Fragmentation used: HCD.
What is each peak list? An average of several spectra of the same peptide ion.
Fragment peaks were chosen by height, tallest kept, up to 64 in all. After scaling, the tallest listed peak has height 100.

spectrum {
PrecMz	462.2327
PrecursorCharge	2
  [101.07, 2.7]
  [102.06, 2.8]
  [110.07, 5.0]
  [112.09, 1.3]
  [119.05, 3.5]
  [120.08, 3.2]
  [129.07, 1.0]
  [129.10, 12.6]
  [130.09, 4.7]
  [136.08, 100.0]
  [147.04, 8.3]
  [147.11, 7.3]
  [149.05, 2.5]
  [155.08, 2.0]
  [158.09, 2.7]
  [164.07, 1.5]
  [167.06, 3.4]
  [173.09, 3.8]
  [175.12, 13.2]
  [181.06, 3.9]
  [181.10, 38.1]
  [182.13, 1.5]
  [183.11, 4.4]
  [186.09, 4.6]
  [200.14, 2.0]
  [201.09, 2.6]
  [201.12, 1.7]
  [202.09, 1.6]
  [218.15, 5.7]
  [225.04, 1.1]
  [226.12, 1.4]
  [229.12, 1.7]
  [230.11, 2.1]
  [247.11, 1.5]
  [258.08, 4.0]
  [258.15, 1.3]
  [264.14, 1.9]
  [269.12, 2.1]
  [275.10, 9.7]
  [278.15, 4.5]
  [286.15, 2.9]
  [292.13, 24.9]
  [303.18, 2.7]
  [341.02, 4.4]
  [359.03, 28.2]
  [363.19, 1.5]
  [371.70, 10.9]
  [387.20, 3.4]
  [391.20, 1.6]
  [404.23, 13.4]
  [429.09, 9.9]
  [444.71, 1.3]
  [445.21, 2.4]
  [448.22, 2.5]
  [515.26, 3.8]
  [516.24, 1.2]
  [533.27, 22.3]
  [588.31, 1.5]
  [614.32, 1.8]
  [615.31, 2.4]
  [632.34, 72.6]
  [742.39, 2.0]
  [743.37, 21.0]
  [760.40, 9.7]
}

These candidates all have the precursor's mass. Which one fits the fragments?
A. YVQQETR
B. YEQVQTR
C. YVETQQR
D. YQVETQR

The peptide is YQVETQR (D). Matched b and y fragment ions: 4 for A, 3 for B, 3 for C and 8 for D.

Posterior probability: 99%
Ions assigned: 101.07 -> immonium Q, 102.06 -> immonium E, 112.09 -> immonium R-NH3, 136.08 -> immonium Y, 158.09 -> y1-NH3, 175.12 -> y1, 201.12 -> internal VE-CO, 229.12 -> internal VE, 230.11 -> internal TQ, 264.14 -> a2, 275.10 -> b2-NH3, 286.15 -> y2-NH3, 292.13 -> b2, 303.18 -> y2, 371.70 -> y6-H2O++, 387.20 -> y3-NH3, 391.20 -> b3, 404.23 -> y3, 515.26 -> y4-H2O, 516.24 -> y4-NH3, 533.27 -> y4, 614.32 -> y5-H2O, 615.31 -> y5-NH3, 632.34 -> y5, 742.39 -> y6-H2O, 743.37 -> y6-NH3, 760.40 -> y6